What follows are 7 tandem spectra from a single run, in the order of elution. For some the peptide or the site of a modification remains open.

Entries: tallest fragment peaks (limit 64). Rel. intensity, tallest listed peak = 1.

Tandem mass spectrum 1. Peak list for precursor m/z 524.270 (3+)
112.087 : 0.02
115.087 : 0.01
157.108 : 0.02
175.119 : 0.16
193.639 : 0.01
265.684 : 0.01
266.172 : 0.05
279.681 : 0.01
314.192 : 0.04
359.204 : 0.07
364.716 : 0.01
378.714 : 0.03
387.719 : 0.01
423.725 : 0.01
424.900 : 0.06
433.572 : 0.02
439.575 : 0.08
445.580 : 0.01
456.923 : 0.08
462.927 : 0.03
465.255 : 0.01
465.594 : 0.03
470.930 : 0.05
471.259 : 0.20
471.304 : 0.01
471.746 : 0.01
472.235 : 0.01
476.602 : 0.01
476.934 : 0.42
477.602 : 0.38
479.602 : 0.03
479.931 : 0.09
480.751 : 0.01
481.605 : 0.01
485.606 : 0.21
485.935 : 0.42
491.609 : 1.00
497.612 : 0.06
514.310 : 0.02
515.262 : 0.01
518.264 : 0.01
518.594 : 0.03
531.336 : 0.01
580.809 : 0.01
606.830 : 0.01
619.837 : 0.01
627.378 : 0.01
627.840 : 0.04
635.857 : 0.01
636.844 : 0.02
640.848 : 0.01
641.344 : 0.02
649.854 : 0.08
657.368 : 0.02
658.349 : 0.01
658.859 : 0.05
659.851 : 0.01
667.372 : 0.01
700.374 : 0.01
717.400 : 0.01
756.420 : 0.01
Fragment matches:
  175.119 y1
  531.336 y4
  266.172 y4++
  717.400 y6
  359.204 y6++
  423.725 y7++
  193.639 b1++
  279.681 b3++
  157.108 y1-H2O
  314.192 y2-NH3
  514.310 y4-NH3
  700.374 y6-NH3
  627.378 b4-H3PO4
  756.420 b5-H3PO4
  378.714 b5-H3PO4++
  471.746 b7-H3PO4++
  515.262 b8-H3PO4++
  649.854 b10-H3PO4++
  491.609 prec-H3PO4+++
  518.264 prec-H2O+++
  518.594 prec-NH3+++
  112.087 imm R-NH3
Call: [TMT6plex]-RATS[Phospho]EGESLRR 0.90; [TMT6plex]-RAT[Phospho]SEGESLRR 0.10
Theoretical neutral mass: 1569.7827 Da

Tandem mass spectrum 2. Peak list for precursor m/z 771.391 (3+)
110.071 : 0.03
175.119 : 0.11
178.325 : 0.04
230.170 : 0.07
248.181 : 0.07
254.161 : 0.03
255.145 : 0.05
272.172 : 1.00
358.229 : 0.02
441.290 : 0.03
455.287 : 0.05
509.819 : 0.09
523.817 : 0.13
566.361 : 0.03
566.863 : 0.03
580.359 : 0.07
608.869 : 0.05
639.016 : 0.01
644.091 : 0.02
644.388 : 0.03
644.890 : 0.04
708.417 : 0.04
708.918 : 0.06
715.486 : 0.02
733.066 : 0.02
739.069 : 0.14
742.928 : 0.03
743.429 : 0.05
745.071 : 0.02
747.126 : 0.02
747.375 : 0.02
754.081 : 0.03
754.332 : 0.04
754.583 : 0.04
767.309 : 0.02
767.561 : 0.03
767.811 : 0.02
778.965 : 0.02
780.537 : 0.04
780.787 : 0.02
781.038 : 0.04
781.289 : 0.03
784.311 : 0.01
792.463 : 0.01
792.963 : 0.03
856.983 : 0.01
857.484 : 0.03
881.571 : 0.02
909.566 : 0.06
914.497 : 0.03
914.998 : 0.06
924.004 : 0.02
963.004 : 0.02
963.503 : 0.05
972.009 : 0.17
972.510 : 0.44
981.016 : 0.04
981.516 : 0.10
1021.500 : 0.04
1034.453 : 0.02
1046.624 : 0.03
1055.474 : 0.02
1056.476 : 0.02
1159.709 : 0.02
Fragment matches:
  175.119 y1
  272.172 y2
  358.229 b1
  715.486 b2
  909.566 b4
  455.287 b4++
  1046.624 b5
  523.817 b5++
  1159.709 b6
  580.359 b6++
  608.869 b7++
  644.388 b8++
  708.417 b9++
  254.161 y2-H2O
  255.145 y2-NH3
  1055.474 y10-H3PO4
  742.928 b10-H3PO4++
  792.463 b11-H3PO4++
  856.983 b12-H3PO4++
  914.497 b13-H3PO4++
  972.009 b14-H3PO4++
  881.571 a4
  110.071 imm H
  230.170 whole tag
  644.890 b8++ 13C
  708.918 b9++ 13C
  743.429 b10-H3PO4++ 13C
  857.484 b12-H3PO4++ 13C
  914.998 b13-H3PO4++ 13C
  1056.476 y10-H3PO4 13C
Call: [TMT6plex]-QK[TMT6plex]GHHIGAQS[Phospho]VEDDPR 0.99
Theoretical neutral mass: 2311.1476 Da

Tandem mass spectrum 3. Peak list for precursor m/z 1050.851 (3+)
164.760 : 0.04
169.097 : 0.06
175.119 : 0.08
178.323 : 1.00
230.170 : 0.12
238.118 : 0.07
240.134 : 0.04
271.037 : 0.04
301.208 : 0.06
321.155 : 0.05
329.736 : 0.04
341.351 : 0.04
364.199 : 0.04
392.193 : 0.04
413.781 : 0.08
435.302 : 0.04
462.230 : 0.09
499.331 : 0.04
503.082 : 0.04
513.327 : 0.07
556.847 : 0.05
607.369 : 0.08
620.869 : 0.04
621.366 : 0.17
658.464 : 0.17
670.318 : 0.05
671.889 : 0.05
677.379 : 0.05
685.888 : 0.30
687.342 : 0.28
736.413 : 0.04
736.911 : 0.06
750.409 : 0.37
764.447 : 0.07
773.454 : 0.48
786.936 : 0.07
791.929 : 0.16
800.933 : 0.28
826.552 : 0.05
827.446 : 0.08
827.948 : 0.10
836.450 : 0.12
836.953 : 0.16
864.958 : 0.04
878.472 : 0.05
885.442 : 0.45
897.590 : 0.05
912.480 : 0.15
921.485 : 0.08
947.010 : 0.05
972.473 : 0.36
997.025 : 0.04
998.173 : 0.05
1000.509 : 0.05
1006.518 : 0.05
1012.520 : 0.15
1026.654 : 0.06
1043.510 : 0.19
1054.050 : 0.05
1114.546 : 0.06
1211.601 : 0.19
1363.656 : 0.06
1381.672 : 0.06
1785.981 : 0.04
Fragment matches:
  175.119 y1
  462.230 y4
  687.342 y6
  885.442 y8
  972.473 y9
  1043.510 y10
  1114.546 y11
  1211.601 y12
  301.208 b1
  658.464 b2
  329.736 b2++
  826.552 b4
  413.781 b4++
  897.590 b5
  513.327 b6++
  556.847 b7++
  621.366 b8++
  685.888 b9++
  750.409 b10++
  800.933 b11++
  836.450 b12++
  670.318 y6-NH3
  1381.672 y14-H3PO4
  677.379 b9-NH3++
  791.929 b11-H2O++
  827.446 b12-H2O++
  921.485 b14-H3PO4++
  169.097 internal PA
  240.134 internal PAA
  230.170 whole tag
  827.948 b12-H2O++ 13C
  836.953 b12++ 13C
Call: [TMT6plex]-AK[TMT6plex]PAAQSEEETATS[Phospho]PAASPTPQSAER 0.90; [TMT6plex]-AK[TMT6plex]PAAQSEEETAT[Phospho]SPAASPTPQSAER 0.05
Theoretical neutral mass: 3149.5284 Da

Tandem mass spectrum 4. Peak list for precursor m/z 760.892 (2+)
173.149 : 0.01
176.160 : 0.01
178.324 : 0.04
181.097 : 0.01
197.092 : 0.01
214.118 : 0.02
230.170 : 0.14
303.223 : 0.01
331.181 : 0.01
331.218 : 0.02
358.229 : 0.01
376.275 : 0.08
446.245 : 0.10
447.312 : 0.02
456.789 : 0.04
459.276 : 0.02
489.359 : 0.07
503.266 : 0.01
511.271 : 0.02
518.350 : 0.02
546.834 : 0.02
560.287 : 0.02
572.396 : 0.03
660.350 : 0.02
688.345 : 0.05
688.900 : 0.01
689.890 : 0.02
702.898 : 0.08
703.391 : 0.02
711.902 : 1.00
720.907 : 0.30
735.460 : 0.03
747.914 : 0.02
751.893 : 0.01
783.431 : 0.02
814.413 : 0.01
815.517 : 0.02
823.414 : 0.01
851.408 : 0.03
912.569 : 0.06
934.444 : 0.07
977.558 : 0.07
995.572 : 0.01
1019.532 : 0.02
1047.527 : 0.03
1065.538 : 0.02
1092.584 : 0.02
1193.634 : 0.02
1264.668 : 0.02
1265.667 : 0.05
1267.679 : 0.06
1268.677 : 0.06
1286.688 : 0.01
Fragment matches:
  376.275 y1
  489.359 y2
  331.218 b1
  446.245 b2
  503.266 b3
  560.287 b4
  688.345 b5
  851.408 b6
  572.396 y3-H3PO4
  735.460 y4-H3PO4
  977.558 y7-H3PO4
  1092.584 y8-H3PO4
  934.444 b7-H3PO4
  1047.527 b8-H3PO4
  303.223 a1
  660.350 a5
  823.414 a6
  711.902 prec-H3PO4++
  751.893 prec-H2O++
  230.170 whole tag
Call: [TMT6plex]-TDGGQYT[Phospho]LK[TMT6plex] 0.99
Theoretical neutral mass: 1519.7689 Da

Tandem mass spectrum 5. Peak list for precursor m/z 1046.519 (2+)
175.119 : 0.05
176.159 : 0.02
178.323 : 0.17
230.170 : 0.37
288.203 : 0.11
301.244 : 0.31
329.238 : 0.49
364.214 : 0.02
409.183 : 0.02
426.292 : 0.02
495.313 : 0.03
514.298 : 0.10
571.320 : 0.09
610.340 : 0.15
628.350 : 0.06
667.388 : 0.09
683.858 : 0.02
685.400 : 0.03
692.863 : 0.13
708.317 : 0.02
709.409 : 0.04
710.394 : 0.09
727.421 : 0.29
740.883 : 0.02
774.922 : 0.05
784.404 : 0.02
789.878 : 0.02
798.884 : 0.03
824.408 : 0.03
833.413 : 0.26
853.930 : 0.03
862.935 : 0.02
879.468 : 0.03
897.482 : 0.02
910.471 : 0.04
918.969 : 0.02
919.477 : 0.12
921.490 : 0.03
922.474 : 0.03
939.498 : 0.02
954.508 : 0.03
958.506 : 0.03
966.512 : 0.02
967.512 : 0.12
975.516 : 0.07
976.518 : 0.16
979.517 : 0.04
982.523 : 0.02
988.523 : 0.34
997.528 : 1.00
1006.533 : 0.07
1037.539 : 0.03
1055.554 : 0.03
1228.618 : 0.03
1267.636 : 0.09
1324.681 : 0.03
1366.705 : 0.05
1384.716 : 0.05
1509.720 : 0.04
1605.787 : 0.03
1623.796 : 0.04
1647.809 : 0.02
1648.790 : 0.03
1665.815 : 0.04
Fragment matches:
  175.119 y1
  288.203 y2
  514.298 y4
  727.421 y6
  939.498 y8
  1384.716 y13
  692.863 y13++
  329.238 b1
  426.292 b2
  708.317 b4
  789.878 b13++
  709.409 y6-H2O
  710.394 y6-NH3
  921.490 y8-H2O
  922.474 y8-NH3
  1366.705 y13-H2O
  683.858 y13-H2O++
  1665.815 y16-H3PO4
  833.413 y16-H3PO4++
  495.313 b3-H3PO4
  610.340 b4-H3PO4
  784.404 b6-H3PO4
  897.482 b7-H3PO4
  954.508 b8-H3PO4
  1055.554 b9-H3PO4
  1267.636 b11-H3PO4
  740.883 b13-H3PO4++
  853.930 b15-H3PO4++
  910.471 b16-H3PO4++
  301.244 a1
  997.528 prec-H3PO4++
  230.170 whole tag
Call: [TMT6plex]-VPS[Phospho]DSSLGTPDGRPELR 0.85; [TMT6plex]-VPSDS[Phospho]SLGTPDGRPELR 0.05
Theoretical neutral mass: 2091.0201 Da

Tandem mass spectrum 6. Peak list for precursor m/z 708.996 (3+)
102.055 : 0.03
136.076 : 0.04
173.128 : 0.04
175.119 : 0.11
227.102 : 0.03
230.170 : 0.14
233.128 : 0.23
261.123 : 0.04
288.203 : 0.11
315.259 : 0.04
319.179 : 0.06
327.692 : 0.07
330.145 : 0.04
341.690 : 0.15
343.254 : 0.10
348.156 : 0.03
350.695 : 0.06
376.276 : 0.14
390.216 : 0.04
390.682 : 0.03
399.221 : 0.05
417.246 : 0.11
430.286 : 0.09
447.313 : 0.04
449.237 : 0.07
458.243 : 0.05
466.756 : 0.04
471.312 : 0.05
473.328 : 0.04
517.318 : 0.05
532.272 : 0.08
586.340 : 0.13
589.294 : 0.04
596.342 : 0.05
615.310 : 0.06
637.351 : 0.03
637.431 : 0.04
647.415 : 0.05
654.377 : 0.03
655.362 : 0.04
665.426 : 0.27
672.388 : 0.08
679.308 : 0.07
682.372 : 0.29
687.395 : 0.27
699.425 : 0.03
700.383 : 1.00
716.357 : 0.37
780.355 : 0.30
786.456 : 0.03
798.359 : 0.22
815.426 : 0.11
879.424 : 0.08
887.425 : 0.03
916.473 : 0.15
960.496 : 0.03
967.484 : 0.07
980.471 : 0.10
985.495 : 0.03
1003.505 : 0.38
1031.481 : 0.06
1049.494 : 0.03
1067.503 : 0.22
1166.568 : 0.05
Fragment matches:
  175.119 y1
  288.203 y2
  417.246 y3
  532.272 y4
  679.308 y5
  780.355 y6
  390.682 y6++
  879.424 y7
  980.471 y8
  1067.503 y9
  343.254 b1
  430.286 b2
  517.318 b3
  798.359 b5
  615.310 y5-CH4SO
  716.357 y6-CH4SO
  815.426 y7-CH4SO
  916.473 y8-CH4SO
  1003.505 y9-CH4SO
  1049.494 y9-H2O
  1166.568 y10-CH4SO
  586.340 b4-H3PO4
  700.383 b5-H3PO4
  960.496 b7-H3PO4
  315.259 a1
  233.128 internal PY-CO
  261.123 internal PY
  330.145 internal PYS-H2O
  348.156 internal PYS
  102.055 imm E
  136.076 imm Y
  230.170 whole tag
Call: [TMT6plex]-ISSS[Phospho]NPYSTVTM[Oxidation]DELR 0.95
Theoretical neutral mass: 2123.9649 Da

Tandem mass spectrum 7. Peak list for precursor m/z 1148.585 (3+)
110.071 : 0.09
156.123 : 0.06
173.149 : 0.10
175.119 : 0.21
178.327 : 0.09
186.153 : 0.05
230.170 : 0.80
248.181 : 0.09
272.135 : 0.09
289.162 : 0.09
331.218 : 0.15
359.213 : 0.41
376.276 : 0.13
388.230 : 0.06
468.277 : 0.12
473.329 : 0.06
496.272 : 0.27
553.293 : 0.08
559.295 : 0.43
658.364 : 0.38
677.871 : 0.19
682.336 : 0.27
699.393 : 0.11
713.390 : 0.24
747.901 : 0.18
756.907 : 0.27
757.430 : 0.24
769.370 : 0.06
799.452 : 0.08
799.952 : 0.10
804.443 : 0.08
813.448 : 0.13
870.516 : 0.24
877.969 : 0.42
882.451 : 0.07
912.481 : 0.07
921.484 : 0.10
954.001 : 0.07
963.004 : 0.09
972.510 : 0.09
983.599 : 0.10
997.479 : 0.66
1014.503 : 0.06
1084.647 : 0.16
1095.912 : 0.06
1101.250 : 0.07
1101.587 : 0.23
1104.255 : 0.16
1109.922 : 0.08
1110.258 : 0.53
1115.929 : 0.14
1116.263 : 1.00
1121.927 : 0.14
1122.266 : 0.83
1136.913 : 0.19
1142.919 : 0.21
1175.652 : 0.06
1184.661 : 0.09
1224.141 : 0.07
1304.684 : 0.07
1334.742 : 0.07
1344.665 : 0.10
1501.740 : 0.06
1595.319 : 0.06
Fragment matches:
  175.119 y1
  289.162 y2
  388.230 y3
  559.295 y5
  658.364 y6
  757.430 y7
  870.516 y8
  983.599 y9
  1084.647 y10
  1334.742 y12
  1224.141 y20++
  359.213 b1
  496.272 b2
  553.293 b3
  682.336 b4
  769.370 b5
  882.451 b6
  997.479 b7
  677.871 b8++
  713.390 b9++
  756.907 b10++
  813.448 b11++
  877.969 b12++
  272.135 y2-NH3
  747.901 b10-H2O++
  804.443 b11-H2O++
  912.481 b13-H3PO4++
  963.004 b14-H3PO4++
  331.218 a1
  468.277 a2
  1115.929 prec-H3PO4+++
  1142.919 prec-NH3+++
  110.071 imm H
  230.170 whole tag
Call: [TMT6plex]-EHGESLDK[TMT6plex]ASIES[Phospho]TSSYTLLVVGNVNR 0.40; [TMT6plex]-EHGESLDK[TMT6plex]ASIESTS[Phospho]SYTLLVVGNVNR 0.30; [TMT6plex]-EHGESLDK[TMT6plex]ASIEST[Phospho]SSYTLLVVGNVNR 0.20; [TMT6plex]-EHGESLDK[TMT6plex]ASIESTSSY[Phospho]TLLVVGNVNR 0.05

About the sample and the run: Organism: Mus musculus. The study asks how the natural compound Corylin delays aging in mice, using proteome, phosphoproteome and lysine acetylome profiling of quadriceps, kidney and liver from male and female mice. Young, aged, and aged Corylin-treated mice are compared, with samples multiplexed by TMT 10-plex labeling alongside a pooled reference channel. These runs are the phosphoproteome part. Sample details: strain: C57BL/6J; material: quadriceps muscle; extract: TiO2 phosphopeptide enrichment (acetyl-lysine flow-through); sex: male; mixed groups: young, aged, aged + Corylin, pooled reference. Cleaved with trypsin. Instrument: Orbitrap Fusion Lumos.